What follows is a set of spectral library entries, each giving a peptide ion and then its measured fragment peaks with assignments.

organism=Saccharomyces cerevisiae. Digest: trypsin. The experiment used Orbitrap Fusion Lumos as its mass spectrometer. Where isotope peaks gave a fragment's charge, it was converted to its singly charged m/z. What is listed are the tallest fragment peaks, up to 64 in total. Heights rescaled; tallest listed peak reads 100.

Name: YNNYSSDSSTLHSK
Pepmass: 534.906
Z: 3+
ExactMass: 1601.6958
x: [191.082,203.067,203.843,207.660,215.139,216.134,220.526,223.156,225.322,229.094,233.092,234.145,250.119,251.150,261.087,278.114,281.052,299.062,353.191,359.028,361.570,371.205,375.131,380.205,392.157,413.055,415.038,425.027,434.165,461.935,472.225,480.803,484.288,493.174,503.108,524.750,525.729,526.269,527.228,585.337,606.278,606.788,633.335,663.306,672.369,704.370,711.322,712.312,759.401,802.369,815.358,819.397,874.425,899.418,932.481,939.377,943.449,961.460,1030.484,1048.492,1069.542,1165.564]
ab: [4,7,4,4,5,5,4,36,3,13,17,17,26,28,16,34,8,55,5,5,4,19,11,8,11,4,18,4,5,4,5,4,16,6,12,8,8,9,6,11,7,5,6,7,29,18,5,6,30,6,6,88,20,5,33,5,6,36,8,47,100,5]
annotation: [null,"internal SD",null,null,"internal TL","y2-18",null,"internal LH-28",null,"internal NN",null,"y2","a2","internal LH","b2-17","b2",null,null,"y3-18",null,null,"y3","b3-17","y7(2+)","b3",null,null,null,null,null,"y9-18(2+)",null,"y4",null,null,"y10(2+)",null,null,null,"y5","y11(2+)",null,null,"y12(2+)","y6",null,"y13-18(2+)",null,"y7",null,null,null,"y8",null,null,null,"y9-18","y9","y10-18","y10",null,null]
ID confidence: 99%

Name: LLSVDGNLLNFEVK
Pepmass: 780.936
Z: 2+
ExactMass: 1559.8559
x: [187.107,197.128,199.180,201.123,204.138,212.103,227.175,228.134,240.134,244.093,246.181,249.160,261.123,277.155,296.197,303.171,304.162,314.208,315.129,317.222,325.187,345.217,348.191,374.208,390.239,395.265,416.255,419.229,458.298,487.292,508.279,509.277,522.293,529.338,537.272,550.239,585.372,600.374,619.308,622.363,636.335,650.356,663.256,665.264,723.403,749.421,778.284,849.321,862.503,872.502,936.499,962.409,976.546,1008.536,1033.568,1125.639,1131.573,1148.594,1148.739,1247.661,1334.696,1560.830,1570.808,1799.919]
ab: [10,7,89,15,7,16,52,8,7,8,8,9,7,15,22,8,14,23,7,29,9,38,9,20,6,9,32,11,17,59,8,9,19,7,12,12,8,8,8,10,36,16,10,9,8,37,7,11,21,16,21,7,15,6,50,7,8,100,6,30,100,41,10,15]
annotation: ["internal SV",null,"a2","internal LS",null,null,"b2","internal NL",null,null,"y2",null,null,null,"b3-18",null,null,"b3",null,null,null,null,null,null,null,"b4-18",null,null,null,null,"y9-18(2+)",null,"y4",null,null,null,null,null,"y5-17",null,"y5",null,null,null,null,"y6",null,null,"y7",null,null,null,"y8",null,"y9",null,"y10-17","y10",null,"y11","y12",null,null,null]
ID confidence: 99%

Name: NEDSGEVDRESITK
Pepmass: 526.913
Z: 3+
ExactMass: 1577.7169
x: [185.056,187.071,188.922,199.071,201.087,216.098,226.083,227.067,238.188,244.093,247.133,248.161,249.161,252.099,256.093,274.105,309.119,325.068,327.130,360.200,397.683,409.098,438.163,448.276,473.282,491.191,509.199,509.240,509.893,589.810,659.315,716.369,723.844,732.848,733.343,947.516,973.458,1076.561,1088.489,1133.583,1220.613,1335.642,1474.666,1542.705,1544.677]
ab: [5,10,6,12,12,21,12,6,5,13,5,25,6,6,7,10,9,6,19,14,6,6,6,5,7,7,10,9,7,6,7,6,11,9,12,24,7,26,8,36,68,100,26,14,22]
annotation: [null,"internal GE",null,null,null,"a2","b2-18","b2-17",null,"b2",null,"y2",null,null,"internal SGE-18","internal SGE",null,null,null,null,null,null,null,"y4",null,null,null,null,null,null,"y12-18(2+)",null,"y13-18(2+)","y13(2+)","y13(2+) 13C","y8",null,"y9",null,"y10","y11","y12",null,null,null]
ID confidence: 99%